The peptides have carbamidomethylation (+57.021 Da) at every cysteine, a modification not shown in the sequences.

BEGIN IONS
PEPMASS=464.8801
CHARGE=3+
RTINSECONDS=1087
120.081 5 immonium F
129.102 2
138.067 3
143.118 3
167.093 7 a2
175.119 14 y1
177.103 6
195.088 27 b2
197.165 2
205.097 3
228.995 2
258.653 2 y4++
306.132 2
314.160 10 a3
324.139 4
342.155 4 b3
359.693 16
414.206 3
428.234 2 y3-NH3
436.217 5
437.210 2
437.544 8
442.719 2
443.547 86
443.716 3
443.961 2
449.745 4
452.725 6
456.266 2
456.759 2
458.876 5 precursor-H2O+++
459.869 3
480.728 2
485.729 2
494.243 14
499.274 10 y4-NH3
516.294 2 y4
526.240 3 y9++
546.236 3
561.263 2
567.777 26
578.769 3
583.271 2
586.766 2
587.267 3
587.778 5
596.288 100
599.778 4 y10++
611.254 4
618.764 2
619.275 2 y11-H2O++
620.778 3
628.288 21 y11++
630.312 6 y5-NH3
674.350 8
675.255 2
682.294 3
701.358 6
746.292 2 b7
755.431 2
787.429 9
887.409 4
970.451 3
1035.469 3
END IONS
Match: HGFMGESMANRR
How sure: very high, 99%
Theoretical neutral mass: 1391.6187 Da
Mass error: -0.1 ppm
Bond coverage: 6 of 11
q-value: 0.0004
Observed mass: 1391.618 Da

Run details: Experimental condition: organism: Metallosphaera javensis and Candidatus Micrarchaeota ARM-1; material: whole cells; treatment: co-culture with symbiont ARM-1. Digestion was done with trypsin. Data were collected with HCD fragmentation on Orbitrap Exploris 480.